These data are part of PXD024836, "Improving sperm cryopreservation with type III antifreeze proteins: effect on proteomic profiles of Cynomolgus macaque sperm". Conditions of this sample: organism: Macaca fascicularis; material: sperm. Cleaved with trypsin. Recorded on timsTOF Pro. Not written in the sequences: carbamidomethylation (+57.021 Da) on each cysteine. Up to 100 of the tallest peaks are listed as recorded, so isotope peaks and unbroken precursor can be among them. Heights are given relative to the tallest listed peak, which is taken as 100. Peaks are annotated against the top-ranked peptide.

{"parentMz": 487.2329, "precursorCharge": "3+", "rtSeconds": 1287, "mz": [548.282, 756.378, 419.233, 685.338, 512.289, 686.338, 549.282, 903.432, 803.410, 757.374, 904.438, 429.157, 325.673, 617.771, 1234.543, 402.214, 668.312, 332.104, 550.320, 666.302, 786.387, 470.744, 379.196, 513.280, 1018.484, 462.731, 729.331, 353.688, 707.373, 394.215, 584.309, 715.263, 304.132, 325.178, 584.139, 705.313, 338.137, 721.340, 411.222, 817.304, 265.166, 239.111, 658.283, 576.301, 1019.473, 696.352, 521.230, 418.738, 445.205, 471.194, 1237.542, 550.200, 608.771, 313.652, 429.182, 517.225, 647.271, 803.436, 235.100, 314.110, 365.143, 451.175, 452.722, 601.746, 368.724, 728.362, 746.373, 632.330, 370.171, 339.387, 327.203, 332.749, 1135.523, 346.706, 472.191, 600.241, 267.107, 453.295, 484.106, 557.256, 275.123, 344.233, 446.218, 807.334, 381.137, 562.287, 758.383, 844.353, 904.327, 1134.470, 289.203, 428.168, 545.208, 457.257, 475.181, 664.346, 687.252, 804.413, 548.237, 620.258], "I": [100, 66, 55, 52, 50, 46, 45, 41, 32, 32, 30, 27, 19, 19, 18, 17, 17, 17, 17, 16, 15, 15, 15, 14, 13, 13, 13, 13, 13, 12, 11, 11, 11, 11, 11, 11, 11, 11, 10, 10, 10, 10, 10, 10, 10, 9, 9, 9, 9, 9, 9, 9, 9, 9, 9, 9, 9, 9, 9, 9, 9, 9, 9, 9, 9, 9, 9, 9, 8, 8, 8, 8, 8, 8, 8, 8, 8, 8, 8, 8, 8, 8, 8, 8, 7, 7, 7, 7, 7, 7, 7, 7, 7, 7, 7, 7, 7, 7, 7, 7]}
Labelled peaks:
419.233 y3
548.282 y4
685.338 y5
756.378 y6
903.432 y7
1018.484 y8
1234.543 y10
617.771 y10 2+
666.302 y11 2+
327.203 b3
557.256 b5
521.230 b9 2+
402.214 y3-NH3
668.312 y5-NH3
608.771 y10-H2O 2+
429.157 PTDD internal
471.194 DFAH internal
549.282 y4 iso1
686.338 y5 iso1
904.438 y7 iso1
Best candidate: KPTDDFAHEMIR
P(correct): 99%
Also possible: nothing close
Modified residues: none
Molecular formula: C63H98N18O20S
Theoretical neutral mass: 1458.6925 Da
Share of listed intensity explained: 42%
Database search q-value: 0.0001
Observed mass: 1458.677 Da
Cleavage: one end was not made by the enzyme
Order not fixed by the main ion series: M10-R12